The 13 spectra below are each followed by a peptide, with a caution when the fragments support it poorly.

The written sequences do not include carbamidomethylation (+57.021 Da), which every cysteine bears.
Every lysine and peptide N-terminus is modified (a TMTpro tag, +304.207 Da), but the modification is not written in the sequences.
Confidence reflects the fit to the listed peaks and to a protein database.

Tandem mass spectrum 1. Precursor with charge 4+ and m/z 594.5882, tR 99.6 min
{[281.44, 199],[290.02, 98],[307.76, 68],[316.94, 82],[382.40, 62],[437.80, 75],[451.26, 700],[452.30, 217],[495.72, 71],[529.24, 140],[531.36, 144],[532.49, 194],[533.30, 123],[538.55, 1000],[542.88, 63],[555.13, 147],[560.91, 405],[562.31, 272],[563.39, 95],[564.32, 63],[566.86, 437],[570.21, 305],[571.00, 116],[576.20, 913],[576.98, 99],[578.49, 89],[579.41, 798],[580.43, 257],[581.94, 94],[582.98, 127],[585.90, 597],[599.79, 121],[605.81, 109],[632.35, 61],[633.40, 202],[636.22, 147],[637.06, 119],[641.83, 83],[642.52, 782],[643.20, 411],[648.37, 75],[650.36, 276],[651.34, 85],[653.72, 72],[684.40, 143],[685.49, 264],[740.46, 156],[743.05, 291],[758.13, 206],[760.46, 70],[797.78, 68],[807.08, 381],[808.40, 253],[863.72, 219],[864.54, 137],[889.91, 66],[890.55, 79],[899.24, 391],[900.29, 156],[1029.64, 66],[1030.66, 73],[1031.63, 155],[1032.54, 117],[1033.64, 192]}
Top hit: LITQTFSHHN[Deamidated]QLAQK
Confidence: probable
Lower-ranked matches: LITQTFSHHNQ[Deamidated]LAQK (outside chance)
The peaks do not settle the modification site.
Assigned peaks under the best match: {"382.40": "y4^2+", "451.26": "y1", "452.30": "y1 isotope", "531.36": "b2", "538.55": "b11^3+", "562.31": "y2-NH3", "563.39": "y2-NH3 isotope", "576.20": "b12^3+", "579.41": "y2", "580.43": "y2 isotope", "599.79": "b13^3+", "633.40": "y3-NH3", "642.52": "b14^3+", "650.36": "y3", "651.34": "y3 isotope", "684.40": "y9^2+", "685.49": "b9^2+", "743.05": "b10^2+", "758.13": "y10^2+", "760.46": "b4", "797.78": "b11-H2O^2+", "807.08": "b11^2+", "808.40": "y11^2+", "889.91": "b13-H2O^2+", "899.24": "b13^2+"}

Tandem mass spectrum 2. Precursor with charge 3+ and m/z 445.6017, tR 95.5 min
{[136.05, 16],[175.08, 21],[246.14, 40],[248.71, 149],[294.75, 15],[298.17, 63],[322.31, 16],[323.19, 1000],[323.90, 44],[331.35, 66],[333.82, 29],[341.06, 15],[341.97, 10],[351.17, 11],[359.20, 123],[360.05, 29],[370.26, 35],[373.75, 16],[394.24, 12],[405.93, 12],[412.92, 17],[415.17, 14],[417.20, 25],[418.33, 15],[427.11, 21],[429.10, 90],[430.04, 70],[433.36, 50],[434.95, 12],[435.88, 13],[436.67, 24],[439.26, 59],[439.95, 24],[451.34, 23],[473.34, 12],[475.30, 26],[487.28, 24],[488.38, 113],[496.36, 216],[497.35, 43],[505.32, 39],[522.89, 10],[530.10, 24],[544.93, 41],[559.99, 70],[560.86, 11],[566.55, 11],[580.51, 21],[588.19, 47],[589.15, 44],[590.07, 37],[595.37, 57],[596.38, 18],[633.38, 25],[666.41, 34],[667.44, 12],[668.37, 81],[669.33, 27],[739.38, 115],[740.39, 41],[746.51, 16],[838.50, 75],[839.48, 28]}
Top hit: LSYAVHLAR via the M+1 peak
Confidence: secure
Lower-ranked matches: none in contention
Assigned peaks: {"175.08": "y1", "246.14": "y2", "248.71": "y4^2+", "298.17": "y5^2+", "333.82": "y6^2+", "359.20": "y3", "360.05": "y3 isotope", "370.26": "b4^2+", "487.28": "b2-H2O", "488.38": "b6^2+", "496.36": "y4", "497.35": "y4 isotope", "505.32": "b2", "544.93": "b7^2+", "580.51": "b8^2+", "595.37": "y5", "596.38": "y5 isotope", "666.41": "y6", "667.44": "y6 isotope", "668.37": "b3", "669.33": "b3 isotope", "739.38": "b4", "740.39": "b4 isotope", "838.50": "b5", "839.48": "b5 isotope"}

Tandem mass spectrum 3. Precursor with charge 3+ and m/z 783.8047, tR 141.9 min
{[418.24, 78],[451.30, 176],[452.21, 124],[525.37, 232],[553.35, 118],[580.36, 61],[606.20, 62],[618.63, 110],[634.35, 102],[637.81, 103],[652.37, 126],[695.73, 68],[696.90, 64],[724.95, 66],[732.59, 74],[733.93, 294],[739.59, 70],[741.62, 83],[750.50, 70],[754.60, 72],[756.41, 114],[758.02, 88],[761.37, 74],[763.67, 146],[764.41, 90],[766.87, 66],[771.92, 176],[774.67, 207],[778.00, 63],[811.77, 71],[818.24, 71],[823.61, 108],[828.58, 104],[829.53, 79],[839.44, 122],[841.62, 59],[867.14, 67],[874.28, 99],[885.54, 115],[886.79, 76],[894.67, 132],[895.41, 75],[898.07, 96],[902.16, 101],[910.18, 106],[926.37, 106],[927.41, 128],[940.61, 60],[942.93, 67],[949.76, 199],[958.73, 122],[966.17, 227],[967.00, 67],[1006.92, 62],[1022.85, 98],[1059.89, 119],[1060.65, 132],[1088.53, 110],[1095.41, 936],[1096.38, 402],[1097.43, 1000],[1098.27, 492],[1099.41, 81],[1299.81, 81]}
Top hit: LLAVQELLDREALEK via the M+1 peak
Confidence: probable
Lower-ranked matches: none in contention
Assigned peaks: {"418.24": "b1", "451.30": "y1", "525.37": "y6^2+", "580.36": "y2", "764.41": "y4", "828.58": "b12^2+", "874.28": "y12^2+", "949.76": "b14^2+", "958.73": "b6", "966.17": "y14^2+", "1299.81": "b9"}

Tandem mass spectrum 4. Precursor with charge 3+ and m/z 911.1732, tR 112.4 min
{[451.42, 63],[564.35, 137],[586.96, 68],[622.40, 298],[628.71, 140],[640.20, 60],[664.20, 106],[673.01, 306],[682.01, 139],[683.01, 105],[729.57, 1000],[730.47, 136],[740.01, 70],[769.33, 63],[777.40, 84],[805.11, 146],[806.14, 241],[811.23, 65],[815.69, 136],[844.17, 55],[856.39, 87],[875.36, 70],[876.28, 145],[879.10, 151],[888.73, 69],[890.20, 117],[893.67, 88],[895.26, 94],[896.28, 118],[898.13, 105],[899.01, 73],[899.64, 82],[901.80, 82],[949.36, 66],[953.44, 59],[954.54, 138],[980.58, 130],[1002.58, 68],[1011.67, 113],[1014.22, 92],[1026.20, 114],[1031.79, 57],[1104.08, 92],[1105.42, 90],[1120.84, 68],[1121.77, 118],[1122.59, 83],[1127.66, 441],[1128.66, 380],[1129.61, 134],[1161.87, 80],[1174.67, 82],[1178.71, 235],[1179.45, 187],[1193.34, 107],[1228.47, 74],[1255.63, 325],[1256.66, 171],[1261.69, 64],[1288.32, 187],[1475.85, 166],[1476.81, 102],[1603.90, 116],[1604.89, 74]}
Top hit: GLQLGQTSTATIQPSQQAQIVTR via the M+1 peak
Confidence: uncertain
Lower-ranked matches: GLQLGQTSTATIQ[Deamidated]PSQQAQIVTR (outside chance); GLQLGQTSTATIQPSQ[Deamidated]QAQIVTR (outside chance)
Assigned peaks under the best match: {"451.42": "b6^2+", "564.35": "y10^2+", "628.71": "y11^2+", "673.01": "b11-H2O^2+", "682.01": "b11^2+", "729.57": "b12-H2O^2+", "815.69": "y7", "1002.58": "b7", "1127.66": "y10", "1178.71": "b20^2+", "1228.47": "b21^2+", "1255.63": "y11", "1256.66": "y11 isotope", "1261.69": "b10", "1475.85": "b12", "1476.81": "b12 isotope", "1603.90": "b13", "1604.89": "b13 isotope"}

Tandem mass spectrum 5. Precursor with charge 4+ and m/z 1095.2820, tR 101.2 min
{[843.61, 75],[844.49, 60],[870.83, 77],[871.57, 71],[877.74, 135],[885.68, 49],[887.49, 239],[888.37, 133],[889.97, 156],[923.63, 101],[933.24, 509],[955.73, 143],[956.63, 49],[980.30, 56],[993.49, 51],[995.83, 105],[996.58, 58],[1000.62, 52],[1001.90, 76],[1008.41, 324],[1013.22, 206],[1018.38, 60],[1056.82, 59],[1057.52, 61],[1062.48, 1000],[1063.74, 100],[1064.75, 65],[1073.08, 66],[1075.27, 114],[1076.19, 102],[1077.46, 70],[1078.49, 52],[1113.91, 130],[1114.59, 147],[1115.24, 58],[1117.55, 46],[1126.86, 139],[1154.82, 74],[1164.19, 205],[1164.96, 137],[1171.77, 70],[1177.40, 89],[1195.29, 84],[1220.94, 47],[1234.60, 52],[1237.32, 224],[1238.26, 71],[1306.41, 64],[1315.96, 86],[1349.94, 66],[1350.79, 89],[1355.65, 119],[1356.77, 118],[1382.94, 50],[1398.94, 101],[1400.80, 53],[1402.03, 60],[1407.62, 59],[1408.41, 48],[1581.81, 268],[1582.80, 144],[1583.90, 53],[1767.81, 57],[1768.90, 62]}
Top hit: EPAQQGPTPSRVELDDSDVFHGEPEPEELPGGTGSQQR via the M+1 peak
Confidence: uncertain
Lower-ranked matches: EPAQQ[Deamidated]GPTPSRVELDDSDVFHGEPEPEELPGGTGSQQR (outside chance); EPAQ[Deamidated]QGPTPSRVELDDSDVFHGEPEPEELPGGTGSQQR (outside chance)
Assigned peaks under the best match: {"887.49": "y9", "888.37": "y9 isotope", "889.97": "b22^3+", "933.24": "b23^3+", "955.73": "b15^2+", "1000.62": "y10", "1008.41": "b25^3+", "1013.22": "b16^2+", "1126.86": "b28^3+", "1177.40": "y22^2+", "1237.32": "b20^2+", "1355.65": "y13", "1356.77": "y13 isotope", "1398.94": "b23^2+", "1581.81": "y15", "1582.80": "y15 isotope", "1767.81": "y17", "1768.90": "y17 isotope"}

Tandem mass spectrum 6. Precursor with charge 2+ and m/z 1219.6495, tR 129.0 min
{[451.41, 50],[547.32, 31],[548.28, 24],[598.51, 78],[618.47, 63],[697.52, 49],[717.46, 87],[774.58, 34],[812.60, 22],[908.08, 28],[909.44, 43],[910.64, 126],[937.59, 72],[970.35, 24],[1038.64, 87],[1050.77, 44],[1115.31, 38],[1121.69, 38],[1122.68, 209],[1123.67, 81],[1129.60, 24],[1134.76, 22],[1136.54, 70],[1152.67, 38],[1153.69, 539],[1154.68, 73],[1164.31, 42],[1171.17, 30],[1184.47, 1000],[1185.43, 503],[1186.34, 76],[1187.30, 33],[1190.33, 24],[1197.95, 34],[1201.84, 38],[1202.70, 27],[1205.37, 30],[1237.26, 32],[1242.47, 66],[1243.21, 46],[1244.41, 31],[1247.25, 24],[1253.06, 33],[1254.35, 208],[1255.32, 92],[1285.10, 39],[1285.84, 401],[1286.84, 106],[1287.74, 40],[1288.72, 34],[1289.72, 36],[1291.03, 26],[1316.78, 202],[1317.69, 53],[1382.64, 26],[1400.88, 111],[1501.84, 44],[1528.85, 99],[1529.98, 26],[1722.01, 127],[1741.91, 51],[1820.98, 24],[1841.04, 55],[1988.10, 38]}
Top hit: GANAVGYTN[Deamidated]YPDNVVFK
Confidence: secure
Lower-ranked matches: none in contention
Assigned peaks: {"451.41": "y1", "547.32": "b3", "598.51": "y2", "618.47": "b4", "697.52": "y3", "717.46": "b5", "774.58": "b6", "910.64": "y5", "937.59": "b7", "1038.64": "b8", "1122.68": "y7", "1123.67": "y7 isotope", "1153.69": "b9", "1154.68": "b9 isotope", "1285.84": "y8", "1286.84": "y8 isotope", "1316.78": "b10", "1317.69": "b10 isotope", "1400.88": "y9", "1501.84": "y10", "1528.85": "b12", "1529.98": "b12 isotope", "1722.01": "y12", "1741.91": "b14", "1820.98": "y13", "1841.04": "b15"}

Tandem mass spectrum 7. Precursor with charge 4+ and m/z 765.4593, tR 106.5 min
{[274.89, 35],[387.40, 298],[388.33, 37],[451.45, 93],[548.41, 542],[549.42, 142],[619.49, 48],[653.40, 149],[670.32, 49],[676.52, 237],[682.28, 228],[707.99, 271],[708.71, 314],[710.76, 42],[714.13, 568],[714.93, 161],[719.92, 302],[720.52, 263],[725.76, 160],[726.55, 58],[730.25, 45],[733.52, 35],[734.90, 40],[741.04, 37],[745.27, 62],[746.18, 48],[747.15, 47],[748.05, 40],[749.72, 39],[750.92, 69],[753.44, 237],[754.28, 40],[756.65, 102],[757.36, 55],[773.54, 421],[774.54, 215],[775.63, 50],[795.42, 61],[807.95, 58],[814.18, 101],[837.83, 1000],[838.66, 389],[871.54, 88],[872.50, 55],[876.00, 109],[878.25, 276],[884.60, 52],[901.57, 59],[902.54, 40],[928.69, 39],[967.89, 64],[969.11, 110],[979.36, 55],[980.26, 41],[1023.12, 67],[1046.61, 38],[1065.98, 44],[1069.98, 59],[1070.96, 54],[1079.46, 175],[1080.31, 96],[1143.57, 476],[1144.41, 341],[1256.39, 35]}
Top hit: R[Deamidated]PKPLVDPACITSIQPGAPK
Confidence: outside chance
Lower-ranked matches: RPKPLVDPACITSIQPGAPK via the M+1 peak (outside chance); RPKPLVDPACITSIQ[Deamidated]PGAPK (outside chance)
Assigned peaks under the best match: {"274.89": "y2^2+", "387.40": "y5^2+", "451.45": "y1", "548.41": "y2", "549.42": "y2 isotope", "619.49": "y3", "676.52": "y4", "708.71": "b7^2+", "720.52": "b14^3+", "773.54": "y5", "774.54": "y5 isotope", "837.83": "b18^3+", "884.60": "y6-NH3", "901.57": "y6", "902.54": "y6 isotope", "1023.12": "b13^2+", "1079.46": "b14^2+", "1143.57": "b15^2+", "1256.39": "b18^2+"}

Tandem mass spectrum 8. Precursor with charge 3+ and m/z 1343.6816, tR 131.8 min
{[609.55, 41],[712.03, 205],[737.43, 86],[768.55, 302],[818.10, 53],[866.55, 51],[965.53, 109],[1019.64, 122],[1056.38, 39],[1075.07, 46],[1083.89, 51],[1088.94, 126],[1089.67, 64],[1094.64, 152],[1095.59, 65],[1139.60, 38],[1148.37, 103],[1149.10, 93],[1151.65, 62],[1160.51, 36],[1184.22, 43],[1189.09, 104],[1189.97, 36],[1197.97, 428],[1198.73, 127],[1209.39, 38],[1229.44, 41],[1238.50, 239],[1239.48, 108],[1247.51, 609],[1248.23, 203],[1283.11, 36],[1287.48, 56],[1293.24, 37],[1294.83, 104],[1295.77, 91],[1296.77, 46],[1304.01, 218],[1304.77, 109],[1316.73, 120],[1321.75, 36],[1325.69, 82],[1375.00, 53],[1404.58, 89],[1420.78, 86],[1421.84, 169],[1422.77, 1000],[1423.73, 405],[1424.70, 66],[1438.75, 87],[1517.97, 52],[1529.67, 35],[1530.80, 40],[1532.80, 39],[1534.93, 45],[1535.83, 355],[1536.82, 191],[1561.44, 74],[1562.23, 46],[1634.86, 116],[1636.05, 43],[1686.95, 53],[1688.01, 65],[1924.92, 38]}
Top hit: TMTVEVEGSTVN[Deamidated]DQQLEEVVLPSEEEGGGAGTK
Confidence: outside chance
Lower-ranked matches: TMTVEVEGSTVNDQ[Deamidated]QLEEVVLPSEEEGGGAGTK (outside chance); TMTVEVEGSTVNDQQ[Deamidated]LEEVVLPSEEEGGGAGTK (outside chance)
The peaks do not settle the modification site.
Assigned peaks under the best match: {"609.55": "y3", "712.03": "y12^2+", "737.43": "y5 or b4", "768.55": "y13^2+", "818.10": "y14^2+", "866.55": "b5", "965.53": "b6", "1019.64": "b16^2+", "1075.07": "b17-H2O^2+", "1094.64": "b7", "1095.59": "b7 isotope", "1139.60": "b18-H2O^2+", "1148.37": "b18^2+", "1151.65": "b8", "1189.09": "b19-H2O^2+", "1197.97": "b19^2+", "1247.51": "b20^2+", "1304.01": "b21^2+", "1321.75": "b10-H2O", "1325.69": "y11", "1404.58": "y12-H2O", "1420.78": "b11-H2O", "1422.77": "y12", "1423.73": "y12 isotope", "1438.75": "b11", "1532.80": "y27^2+", "1535.83": "y13", "1536.82": "y13 isotope", "1634.86": "y14", "1636.05": "y14 isotope", "1924.92": "b15"}

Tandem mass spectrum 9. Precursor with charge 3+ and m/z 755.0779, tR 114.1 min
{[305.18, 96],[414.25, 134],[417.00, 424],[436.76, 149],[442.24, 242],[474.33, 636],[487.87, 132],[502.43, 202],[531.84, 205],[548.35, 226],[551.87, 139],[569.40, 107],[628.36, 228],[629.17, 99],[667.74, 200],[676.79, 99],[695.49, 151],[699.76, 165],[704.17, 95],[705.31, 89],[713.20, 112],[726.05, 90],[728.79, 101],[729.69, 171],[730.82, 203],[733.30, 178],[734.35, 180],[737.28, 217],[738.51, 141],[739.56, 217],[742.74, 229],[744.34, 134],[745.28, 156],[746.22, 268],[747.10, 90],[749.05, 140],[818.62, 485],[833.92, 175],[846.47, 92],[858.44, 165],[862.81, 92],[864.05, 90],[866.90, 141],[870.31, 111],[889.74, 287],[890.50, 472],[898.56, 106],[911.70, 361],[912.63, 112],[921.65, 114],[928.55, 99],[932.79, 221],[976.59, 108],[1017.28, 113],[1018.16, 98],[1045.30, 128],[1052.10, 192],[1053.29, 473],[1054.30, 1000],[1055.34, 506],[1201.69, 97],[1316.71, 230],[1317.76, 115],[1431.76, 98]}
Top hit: HWPFMVVN[Deamidated]DAGRPK
Confidence: secure
Lower-ranked matches: none in contention
Assigned peaks: {"414.25": "a1", "417.00": "y5^2+", "436.76": "b4^2+", "442.24": "b1", "474.33": "y6^2+", "502.43": "b5^2+", "531.84": "y7^2+", "548.35": "y2", "551.87": "b6^2+", "628.36": "b2", "629.17": "b2 isotope", "818.62": "y12^2+", "858.44": "b12^2+", "911.70": "y13^2+", "1201.69": "b7", "1316.71": "b8", "1317.76": "b8 isotope", "1431.76": "b9"}

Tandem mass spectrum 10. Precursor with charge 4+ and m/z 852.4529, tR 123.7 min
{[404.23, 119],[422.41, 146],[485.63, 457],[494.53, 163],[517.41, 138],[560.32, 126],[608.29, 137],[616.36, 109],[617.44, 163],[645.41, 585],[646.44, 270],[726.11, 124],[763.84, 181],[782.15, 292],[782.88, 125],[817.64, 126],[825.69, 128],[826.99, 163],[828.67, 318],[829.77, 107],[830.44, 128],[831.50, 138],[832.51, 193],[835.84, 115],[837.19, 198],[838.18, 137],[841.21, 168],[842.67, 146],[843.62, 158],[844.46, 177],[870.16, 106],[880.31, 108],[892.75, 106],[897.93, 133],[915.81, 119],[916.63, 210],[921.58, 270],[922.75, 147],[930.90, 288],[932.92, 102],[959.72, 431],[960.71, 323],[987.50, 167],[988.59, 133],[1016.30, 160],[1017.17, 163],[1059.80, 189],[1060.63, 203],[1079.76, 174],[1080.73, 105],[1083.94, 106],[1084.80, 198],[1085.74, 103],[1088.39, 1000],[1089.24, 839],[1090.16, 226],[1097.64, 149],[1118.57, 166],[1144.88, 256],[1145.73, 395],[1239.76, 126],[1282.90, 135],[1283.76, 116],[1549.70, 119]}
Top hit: VIQPTSGMIGSLSMHPELANAHNVIVTER via the M+1 peak
Confidence: uncertain
Lower-ranked matches: VIQPTSGMIGSLSMHPELAN[Deamidated]AHNVIVTER (outside chance); VIQPTSGMIGSLSMHPELANAHN[Deamidated]VIVTER (outside chance)
Assigned peaks under the best match: {"404.23": "b1", "517.41": "b2", "617.44": "y5 or a3", "645.41": "b3", "646.44": "b3 isotope", "782.15": "y14^2+", "830.44": "y7", "843.62": "b5", "959.72": "y17^2+", "987.50": "b7", "988.59": "b7 isotope", "1016.30": "y18^2+", "1059.80": "y19^2+", "1088.39": "y20^2+", "1118.57": "b8", "1144.88": "y21^2+"}

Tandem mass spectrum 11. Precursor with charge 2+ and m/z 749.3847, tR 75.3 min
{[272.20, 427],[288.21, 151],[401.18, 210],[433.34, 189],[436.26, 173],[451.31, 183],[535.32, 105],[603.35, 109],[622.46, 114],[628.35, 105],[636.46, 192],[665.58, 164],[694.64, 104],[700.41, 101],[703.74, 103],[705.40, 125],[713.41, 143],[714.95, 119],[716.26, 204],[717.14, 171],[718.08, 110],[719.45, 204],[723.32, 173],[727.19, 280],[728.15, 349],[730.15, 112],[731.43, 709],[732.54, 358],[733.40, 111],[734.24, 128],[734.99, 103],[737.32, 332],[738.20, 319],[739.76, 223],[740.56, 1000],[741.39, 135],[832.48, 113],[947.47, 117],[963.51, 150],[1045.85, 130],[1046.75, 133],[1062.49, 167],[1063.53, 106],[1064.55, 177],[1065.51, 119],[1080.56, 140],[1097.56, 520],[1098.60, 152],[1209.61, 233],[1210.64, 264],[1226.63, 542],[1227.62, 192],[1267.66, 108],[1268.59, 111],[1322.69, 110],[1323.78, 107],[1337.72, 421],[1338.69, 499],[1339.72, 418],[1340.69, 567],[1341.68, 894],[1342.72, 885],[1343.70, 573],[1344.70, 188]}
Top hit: QMTTQGEELR via the M+1 peak
Confidence: probable
Lower-ranked matches: MVSTSATDEPR (outside chance)
More than one peptide fits the precursor and some of the fragments.
Assigned peaks under the best match: {"288.21": "y2", "433.34": "b1", "603.35": "y5", "665.58": "b3", "713.41": "y6-H2O", "731.43": "y6", "732.54": "y6 isotope", "739.76": "parent-H2O^2+", "832.48": "y7", "1062.49": "b7-H2O", "1064.55": "y9", "1065.51": "y9 isotope", "1080.56": "b7", "1209.61": "b8", "1322.69": "b9", "1323.78": "b9 isotope"}

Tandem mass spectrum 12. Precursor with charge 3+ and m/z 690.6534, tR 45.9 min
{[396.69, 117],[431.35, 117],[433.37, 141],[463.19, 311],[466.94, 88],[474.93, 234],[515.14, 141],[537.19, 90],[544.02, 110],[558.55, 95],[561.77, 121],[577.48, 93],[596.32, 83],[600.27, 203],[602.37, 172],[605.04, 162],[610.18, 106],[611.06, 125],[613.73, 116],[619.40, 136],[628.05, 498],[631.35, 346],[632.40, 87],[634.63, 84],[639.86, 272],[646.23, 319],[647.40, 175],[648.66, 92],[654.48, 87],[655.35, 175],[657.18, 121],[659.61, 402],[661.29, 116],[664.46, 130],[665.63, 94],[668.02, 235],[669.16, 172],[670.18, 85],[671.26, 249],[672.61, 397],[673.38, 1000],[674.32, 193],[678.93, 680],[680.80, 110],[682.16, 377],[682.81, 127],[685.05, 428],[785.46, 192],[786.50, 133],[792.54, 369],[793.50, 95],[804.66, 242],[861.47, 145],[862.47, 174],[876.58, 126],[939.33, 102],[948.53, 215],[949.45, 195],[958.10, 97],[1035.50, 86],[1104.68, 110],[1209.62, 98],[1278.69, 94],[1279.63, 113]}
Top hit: QGSSAGSSS[Dehydrated]SYGQHGSGSR
Confidence: uncertain
Lower-ranked matches: QGSSAGSSSS[Dehydrated]YGQHGSGSR (outside chance); QGSSAGS[Dehydrated]SSSYGQHGSGSR (outside chance); QGSSAGSS[Dehydrated]SSYGQHGSGSR (outside chance)
The peaks do not settle the modification site.
Assigned peaks under the best match: {"433.37": "b1", "463.19": "y5", "474.93": "y9^2+", "561.77": "b10^2+", "577.48": "b3", "596.32": "y12^2+", "600.27": "y6", "639.86": "y13^2+", "664.46": "b4", "685.05": "parent-H2O^3+", "785.46": "y8", "792.54": "b6", "793.50": "b6 isotope", "804.66": "b14^2+", "861.47": "b7-H2O", "862.47": "b7-NH3", "876.58": "b16^2+", "1035.50": "y10 or b9", "1104.68": "y11 or b10-H2O", "1278.69": "y13"}

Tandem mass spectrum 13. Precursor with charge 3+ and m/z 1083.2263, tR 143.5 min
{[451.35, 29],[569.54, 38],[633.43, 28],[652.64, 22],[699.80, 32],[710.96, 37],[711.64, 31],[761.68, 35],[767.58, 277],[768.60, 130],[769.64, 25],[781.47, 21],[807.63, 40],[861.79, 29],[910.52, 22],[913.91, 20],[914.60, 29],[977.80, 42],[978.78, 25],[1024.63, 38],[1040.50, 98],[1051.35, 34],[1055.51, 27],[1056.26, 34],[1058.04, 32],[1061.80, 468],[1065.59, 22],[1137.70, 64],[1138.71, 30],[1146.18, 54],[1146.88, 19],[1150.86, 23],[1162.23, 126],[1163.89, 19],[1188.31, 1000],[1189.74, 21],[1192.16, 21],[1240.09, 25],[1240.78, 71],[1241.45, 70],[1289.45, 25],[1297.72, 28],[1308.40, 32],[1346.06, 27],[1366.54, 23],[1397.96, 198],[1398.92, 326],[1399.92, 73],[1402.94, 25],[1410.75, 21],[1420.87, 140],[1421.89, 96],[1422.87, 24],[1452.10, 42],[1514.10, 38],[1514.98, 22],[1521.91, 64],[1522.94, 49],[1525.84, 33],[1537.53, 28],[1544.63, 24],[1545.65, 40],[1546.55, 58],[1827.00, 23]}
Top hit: FAEEENLCIDSITPCADGIHLLVGLR via the M+1 peak
Confidence: secure
Lower-ranked matches: none in contention
Assigned peaks: {"710.96": "y13^2+", "761.68": "y14^2+", "781.47": "b4", "807.63": "y7", "861.79": "y16^2+", "910.52": "b5", "977.80": "y9", "978.78": "y9 isotope", "1024.63": "b6", "1137.70": "b7", "1138.71": "b7 isotope", "1163.89": "y11", "1297.72": "b8", "1397.96": "y25^2+", "1410.75": "b9", "1420.87": "y13", "1421.89": "y13 isotope", "1521.91": "y14", "1522.94": "y14 isotope", "1525.84": "b10", "1827.00": "b13"}

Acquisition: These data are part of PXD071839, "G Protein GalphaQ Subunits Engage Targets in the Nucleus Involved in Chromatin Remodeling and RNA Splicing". The sample comes from Homo sapiens. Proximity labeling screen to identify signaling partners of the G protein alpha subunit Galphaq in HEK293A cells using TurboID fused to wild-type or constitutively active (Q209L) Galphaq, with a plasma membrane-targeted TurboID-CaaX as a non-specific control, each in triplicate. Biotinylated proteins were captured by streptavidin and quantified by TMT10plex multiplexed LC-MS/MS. The sample: strain: HEK293A; material: cells; extract: streptavidin pulldown of biotinylated proteins; multiplexed conditions: Galphaq(Q209L)-TurboID, Galphaq(wild type)-TurboID, TurboID-CaaX control. The enzyme used for digestion was trypsin. Instrument and fragmentation method: Orbitrap Fusion, CID. Expect fragment mass errors of up to 0.5 m/z.